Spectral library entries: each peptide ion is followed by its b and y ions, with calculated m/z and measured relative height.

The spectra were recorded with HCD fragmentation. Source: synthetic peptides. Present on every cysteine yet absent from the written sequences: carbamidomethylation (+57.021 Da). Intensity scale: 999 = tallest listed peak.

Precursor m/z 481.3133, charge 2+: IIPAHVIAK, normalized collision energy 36
147.113 646 y1
218.150 310 y2
227.175 105 b2
284.184 343 y5²⁺
319.703 214 y6²⁺
331.234 240 y3
368.229 863 y7²⁺
430.302 293 y4
567.361 517 y5
638.398 405 y6
735.451 999 y7

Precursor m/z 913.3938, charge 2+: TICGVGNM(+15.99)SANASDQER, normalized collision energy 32
175.119 338 y1
215.139 283 b2
304.162 113 y2
375.170 234 b3
432.220 443 y3
531.260 79 b5
547.247 308 y4
634.279 552 y5
697.802 102 y13²⁺
705.316 401 y6
806.328 397 y15²⁺
819.359 570 y7
849.359 202 b8
890.396 471 y8
977.428 850 y9
1124.464 225 y10
1238.507 201 y11
1295.528 999 y12
1451.618 318 y14
1611.649 148 y15

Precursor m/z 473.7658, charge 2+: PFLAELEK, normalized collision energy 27
147.113 177 y1
245.128 571 b2
276.155 45 y2
358.213 128 b3
389.239 93 y3
429.250 38 b4
518.282 58 y4
558.292 71 b5
589.319 337 y5
671.376 50 b6
702.403 999 y6
800.419 39 b7
849.472 675 y7

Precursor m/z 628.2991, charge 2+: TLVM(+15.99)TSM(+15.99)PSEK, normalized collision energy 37
147.113 73 y1
215.139 999 b2
276.155 69 y2
314.207 140 b3
363.187 76 y3
460.240 922 y4
461.243 123 b4
471.699 40 y8²⁺
521.233 31 y9²⁺
607.276 99 y5
694.308 206 y6
795.355 406 y7
796.358 106 b7
942.391 213 y8
1041.459 88 y9

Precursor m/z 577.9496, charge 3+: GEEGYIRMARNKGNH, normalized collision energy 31
156.077 654 y1
187.071 356 b2
270.120 33 y2
316.114 23 b3
327.141 29 y3
455.236 13 y4
464.233 17 y8²⁺
569.279 44 y5
582.285 62 b10²⁺
598.825 37 y10²⁺
639.306 39 b11²⁺
680.357 31 y11²⁺
703.354 74 b12²⁺
708.867 351 y12²⁺
731.865 43 b13²⁺
773.389 533 y13²⁺
788.886 999 b14²⁺

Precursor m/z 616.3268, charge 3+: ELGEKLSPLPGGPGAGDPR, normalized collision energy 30
175.119 35 y1
243.134 35 b2
272.172 999 y2
335.169 22 y7²⁺
440.717 42 y10²⁺
484.277 15 b9²⁺
515.257 26 y5
572.279 33 y6
589.824 14 b12²⁺
669.331 43 y7
702.380 19 b15²⁺
757.409 14 b7
783.374 33 y9
788.404 103 b17²⁺
854.462 13 b8
880.427 83 y10
967.546 79 b9
1121.620 19 b11
1178.642 23 b12

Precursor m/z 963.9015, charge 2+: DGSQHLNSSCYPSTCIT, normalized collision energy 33
233.150 181 y2
393.180 166 y3
525.205 359 b5
638.289 485 b6
678.313 692 y6
752.332 455 b7
839.364 233 b8
841.376 143 y7
926.396 155 b9
1086.427 432 b10
1249.490 999 b11

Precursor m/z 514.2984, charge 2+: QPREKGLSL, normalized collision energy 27
132.102 884 y1
219.134 999 y2
382.220 95 b3
405.235 168 b7²⁺
448.751 473 b8²⁺
450.269 118 y8²⁺
511.262 81 b4
639.357 155 b5
696.379 185 b6
802.478 68 y7
809.463 653 b7
899.531 75 y8

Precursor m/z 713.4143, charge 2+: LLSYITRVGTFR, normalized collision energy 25
175.119 999 y1
227.175 244 b2
314.207 203 b3
477.271 141 b4
579.325 261 y5
600.330 218 y10²⁺
691.403 918 b6
1003.594 126 b9
1251.710 354 b11

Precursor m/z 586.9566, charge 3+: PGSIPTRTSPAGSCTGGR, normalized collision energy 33
155.081 78 b2
175.119 11 y1
232.140 2 y2
242.114 166 b3
275.624 3 y5²⁺
289.162 9 y3
355.198 34 b4
355.203 34 b7²⁺
390.210 17 y4
431.695 25 y9²⁺
449.243 12 b9²⁺
533.288 5 b11²⁺
550.240 16 y5
603.786 8 y12²⁺
637.272 21 y6
654.310 22 y13²⁺
685.330 7 b14²⁺
702.836 999 y14²⁺
759.378 84 y15²⁺
764.365 4 b16²⁺
765.331 24 y8
802.894 226 y16²⁺
831.405 576 y17²⁺
862.384 48 y9
897.479 19 b9
949.416 14 y10
1050.463 19 y11
1065.569 4 b11
1122.590 4 b12

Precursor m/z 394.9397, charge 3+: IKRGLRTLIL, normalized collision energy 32
132.102 490 y1
245.186 33 y2
362.751 123 b6²⁺
398.287 16 b3
413.275 415 b7²⁺
469.817 999 b8²⁺
471.316 26 y8²⁺
526.359 270 b9²⁺
535.364 204 y9²⁺
938.626 49 b8

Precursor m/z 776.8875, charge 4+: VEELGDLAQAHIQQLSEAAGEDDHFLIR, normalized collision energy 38
175.119 191 y1
229.118 999 b2
288.203 81 y2
343.211 69 y5²⁺
358.161 412 b3
400.724 38 y6²⁺
401.287 111 y3
458.238 41 y7²⁺
471.245 23 b4
522.759 27 y8²⁺
528.266 16 b5
548.355 137 y4
551.270 127 y9²⁺
586.788 101 y10²⁺
622.307 81 y11²⁺
685.414 370 y5
686.828 18 y12²⁺
693.680 9 y18³⁺
717.359 14 y19³⁺
730.344 36 y13²⁺
783.724 15 y21³⁺
786.886 11 y14²⁺
800.441 145 y6
821.419 11 y22³⁺
914.945 7 y16²⁺
915.468 129 y7
916.463 54 y25³⁺
971.487 9 y17²⁺
1026.510 10 b10
1040.016 25 y18²⁺
1044.511 69 y8
1101.532 285 y9
1172.569 198 y10
1231.625 9 y22²⁺
1243.607 137 y11
1317.649 9 y24²⁺
1372.649 69 y12
1459.681 100 y13
1572.765 27 y14
1828.882 8 y16